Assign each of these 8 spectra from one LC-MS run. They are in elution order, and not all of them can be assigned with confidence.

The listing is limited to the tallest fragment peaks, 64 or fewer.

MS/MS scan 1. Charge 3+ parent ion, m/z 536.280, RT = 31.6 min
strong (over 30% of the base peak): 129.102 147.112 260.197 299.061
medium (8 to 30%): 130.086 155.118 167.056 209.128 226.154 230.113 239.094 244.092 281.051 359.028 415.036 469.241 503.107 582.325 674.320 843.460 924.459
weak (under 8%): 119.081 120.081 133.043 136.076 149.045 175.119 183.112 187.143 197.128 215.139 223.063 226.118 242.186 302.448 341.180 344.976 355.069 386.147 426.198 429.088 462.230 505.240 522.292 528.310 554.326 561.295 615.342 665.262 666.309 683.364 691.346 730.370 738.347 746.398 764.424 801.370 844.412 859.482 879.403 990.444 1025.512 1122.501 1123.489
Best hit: [+26.0157]-AKDQLTC[+57.0215]NKFDLK (prob. 85%)
Modified residues: an acetaldehyde adduct on the N-terminus and carbamidomethylation on C7 | Intensity explained: 45% | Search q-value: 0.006 | Species: Homo sapiens
Annotated peaks: y1+ at 147.112, y2+ at 260.197, y4+ at 522.292, y6+ at 764.424, y7+ at 924.459, y8+ at 1025.512, y11++ at 691.346, b2+ at 226.154, b3+ at 341.180, b4+ at 469.241, b5+ at 582.325, b6+ at 683.364, b11++ at 674.320, y1-H2O+ at 129.102, y1-NH3+ at 130.086, y2-H2O+ at 242.186, y9-NH3++ at 561.295, b2-NH3+ at 209.128, b4-H2O++ at 226.118, a5+ at 554.326, NKFD internal at 505.240, imm F at 120.081, imm C(cam) at 133.043

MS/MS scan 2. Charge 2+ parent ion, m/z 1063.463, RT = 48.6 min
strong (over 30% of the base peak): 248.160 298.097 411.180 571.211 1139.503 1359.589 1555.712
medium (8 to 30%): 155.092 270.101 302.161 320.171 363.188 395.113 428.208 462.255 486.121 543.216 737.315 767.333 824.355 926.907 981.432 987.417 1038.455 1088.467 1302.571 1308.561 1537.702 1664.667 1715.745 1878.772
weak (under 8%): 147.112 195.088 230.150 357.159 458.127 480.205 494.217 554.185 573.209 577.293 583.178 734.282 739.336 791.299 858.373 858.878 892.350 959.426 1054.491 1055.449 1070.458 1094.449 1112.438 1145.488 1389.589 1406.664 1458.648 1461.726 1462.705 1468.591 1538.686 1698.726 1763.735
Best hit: unidentified

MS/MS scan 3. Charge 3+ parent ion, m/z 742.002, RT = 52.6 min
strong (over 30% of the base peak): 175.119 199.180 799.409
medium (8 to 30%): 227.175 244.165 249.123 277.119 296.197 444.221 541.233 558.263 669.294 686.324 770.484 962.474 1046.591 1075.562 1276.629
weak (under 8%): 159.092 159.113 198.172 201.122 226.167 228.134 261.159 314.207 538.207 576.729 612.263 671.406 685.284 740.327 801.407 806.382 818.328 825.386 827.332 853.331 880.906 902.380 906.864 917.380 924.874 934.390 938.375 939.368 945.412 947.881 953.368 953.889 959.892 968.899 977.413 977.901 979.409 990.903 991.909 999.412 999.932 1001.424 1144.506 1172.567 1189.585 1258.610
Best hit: LISVDTEHSNIYLQNGPDR and an iron(III) ion in place of three protons (+52.911 Da), position not fixed by the fragments (prob. 90%)
Species: Homo sapiens
Annotated peaks: y1+ at 175.119, y4+ at 444.221, y5+ at 558.263, y6+ at 686.324, y7+ at 799.409, y8+ at 962.474, y9+ at 1075.562, y10+ at 1189.585, y11+ at 1276.629, y17++ at 999.412, b2+ at 227.175, b3+ at 314.207, y5-NH3+ at 541.233, y6-NH3+ at 669.294, y10-NH3+ at 1172.567, y11-H2O+ at 1258.610, y17-NH3++ at 990.903, b3-H2O+ at 296.197, a2+ at 199.180, IS internal at 201.122, NI internal at 228.134

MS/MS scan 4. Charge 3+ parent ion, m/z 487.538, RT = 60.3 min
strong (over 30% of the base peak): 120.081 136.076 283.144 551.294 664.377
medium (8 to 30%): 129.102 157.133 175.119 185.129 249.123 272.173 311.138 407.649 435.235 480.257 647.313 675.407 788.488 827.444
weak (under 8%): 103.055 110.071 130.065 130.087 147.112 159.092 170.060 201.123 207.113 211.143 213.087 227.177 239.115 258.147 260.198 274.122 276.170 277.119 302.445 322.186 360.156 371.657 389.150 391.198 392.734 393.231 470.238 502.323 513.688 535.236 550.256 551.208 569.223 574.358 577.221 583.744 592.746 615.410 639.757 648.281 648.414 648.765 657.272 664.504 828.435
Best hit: FEDGVLDPDYPR + a calcium ion in place of two protons (+37.947 Da) (site open) (prob. 90%)
Species: Homo sapiens
Annotated peaks: y1+ at 175.119, y2+ at 272.173, y3+ at 435.235, y4+ at 550.256, y5+ at 647.313, y9++ at 535.236, y10++ at 592.746, y11++ at 657.272, b2+ at 277.119, y10-H2O++ at 583.744, y11-NH3++ at 648.765, a2+ at 249.123, imm F at 120.081, imm Y at 136.076

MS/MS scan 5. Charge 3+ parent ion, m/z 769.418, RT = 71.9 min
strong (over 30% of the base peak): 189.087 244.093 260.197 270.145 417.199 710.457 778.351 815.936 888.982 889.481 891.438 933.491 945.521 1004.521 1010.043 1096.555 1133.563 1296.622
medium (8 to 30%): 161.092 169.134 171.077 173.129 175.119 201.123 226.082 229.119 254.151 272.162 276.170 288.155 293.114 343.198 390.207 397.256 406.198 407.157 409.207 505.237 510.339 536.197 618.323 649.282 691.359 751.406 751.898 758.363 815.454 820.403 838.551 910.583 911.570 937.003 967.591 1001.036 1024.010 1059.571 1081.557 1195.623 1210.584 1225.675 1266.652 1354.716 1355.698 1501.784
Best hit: STVELFKFQ[+0.9840]EEEKSLLHLK (prob. 99%)
Modified residues: deamidation on Q9 | Intensity explained: 38% | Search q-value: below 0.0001 | Species: Homo sapiens
Annotated peaks: y2+ at 260.197, y3+ at 397.256, y4+ at 510.339, y6+ at 710.457, y7+ at 838.551, y8+ at 967.591, y10+ at 1225.675, y11+ at 1354.716, y12+ at 1501.784, y12++ at 751.406, y13++ at 815.454, y14++ at 888.982, y15++ at 945.521, y16++ at 1010.043, y17++ at 1059.571, b2+ at 189.087, b3+ at 288.155, b4+ at 417.199, b9+ at 1081.557, b10+ at 1210.584, b17++ at 1024.010, y15-NH3++ at 937.003, y16-H2O++ at 1001.036, b2-H2O+ at 171.077, b3-H2O+ at 270.145, a2+ at 161.092, y14++ 13C at 889.481

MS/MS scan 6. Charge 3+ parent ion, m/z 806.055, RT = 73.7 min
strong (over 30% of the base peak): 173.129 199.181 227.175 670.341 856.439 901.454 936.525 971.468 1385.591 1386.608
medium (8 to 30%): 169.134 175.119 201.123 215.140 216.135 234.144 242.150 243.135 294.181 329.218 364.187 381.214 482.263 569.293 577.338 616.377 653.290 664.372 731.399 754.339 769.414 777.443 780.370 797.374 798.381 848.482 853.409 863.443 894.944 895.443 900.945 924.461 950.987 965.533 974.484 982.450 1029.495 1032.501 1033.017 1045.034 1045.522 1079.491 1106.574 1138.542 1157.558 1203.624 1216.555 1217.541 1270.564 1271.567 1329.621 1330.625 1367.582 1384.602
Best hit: QGPVNLLSDPEQGVEVTGQ[+0.9840]YER (prob. 80%)
Annotated peaks: y1+ at 175.119, y5+ at 653.290, y6+ at 754.339, y7+ at 853.409, y8+ at 982.450, y10+ at 1138.542

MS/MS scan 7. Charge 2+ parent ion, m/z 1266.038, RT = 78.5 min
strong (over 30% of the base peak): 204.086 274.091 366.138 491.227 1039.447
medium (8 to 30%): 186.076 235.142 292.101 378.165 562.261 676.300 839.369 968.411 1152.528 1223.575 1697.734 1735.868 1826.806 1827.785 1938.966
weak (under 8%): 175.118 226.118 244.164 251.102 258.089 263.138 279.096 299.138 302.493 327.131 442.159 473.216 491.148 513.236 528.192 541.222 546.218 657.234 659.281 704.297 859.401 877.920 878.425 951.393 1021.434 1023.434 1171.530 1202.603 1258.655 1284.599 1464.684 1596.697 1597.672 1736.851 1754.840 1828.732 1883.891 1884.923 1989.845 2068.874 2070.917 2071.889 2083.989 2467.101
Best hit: unknown

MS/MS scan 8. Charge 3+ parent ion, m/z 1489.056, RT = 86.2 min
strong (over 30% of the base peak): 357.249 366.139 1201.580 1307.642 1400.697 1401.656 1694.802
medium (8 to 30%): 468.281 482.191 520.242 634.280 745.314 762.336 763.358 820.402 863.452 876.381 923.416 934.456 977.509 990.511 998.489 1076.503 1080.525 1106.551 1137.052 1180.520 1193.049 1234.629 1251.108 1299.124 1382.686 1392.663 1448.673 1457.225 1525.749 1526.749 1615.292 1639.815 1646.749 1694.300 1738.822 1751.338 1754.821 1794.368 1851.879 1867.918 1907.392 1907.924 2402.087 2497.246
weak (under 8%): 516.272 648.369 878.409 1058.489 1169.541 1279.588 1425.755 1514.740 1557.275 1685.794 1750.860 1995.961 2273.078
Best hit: YVEQNQNSIC[+57.0215]NSLLWLVENYQLDNGSFKENSQYQPIK via the M+2 peak (prob. 85%); YVEQNQNSIC[+57.0215]N[+0.9840]SLLWLVENYQLDNGSFKENSQYQPIK via the M+1 peak (prob. 15%)
Modified residues: carbamidomethylation on C10 | Intensity explained: 61% | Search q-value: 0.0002 | Species: Homo sapiens
Annotated peaks for the first candidate: y3+ at 357.249, y5+ at 648.369, y7+ at 863.452, y8+ at 977.509, y9+ at 1106.551, y10+ at 1234.629, y13+ at 1525.749, y14+ at 1639.815, y14++ at 820.402, y15+ at 1754.821, y16+ at 1867.918, y16++ at 934.456, y17+ at 1995.961, y17++ at 998.489, y19+ at 2273.078, y19++ at 1137.052, y20+ at 2402.087, y20++ at 1201.580, y21++ at 1251.108, y22++ at 1307.642, y23++ at 1400.697, y24++ at 1457.225, y26++ at 1557.275, y28++ at 1694.300, y29++ at 1750.860, y30++ at 1794.368, b4+ at 520.242, b5+ at 634.280, b6+ at 762.336, b7+ at 876.381, b9+ at 1076.503, y4-NH3+ at 468.281, y20-NH3++ at 1193.049, y22-NH3++ at 1299.124, y28-NH3++ at 1685.794, b6-NH3+ at 745.314, b9-H2O+ at 1058.489, b14-NH3+ at 1646.749, y13+ 13C at 1526.749, y28++ 13C at 1694.802

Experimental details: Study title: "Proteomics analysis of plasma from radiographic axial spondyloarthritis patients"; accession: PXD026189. The sample under study is from Homo sapiens. Sample conditions: material: depleted plasma; treatment: adalimumab; clinical group: axial spondyloarthritis, non-responder. Digestion: trypsin. Spectrometer: Q Exactive HF.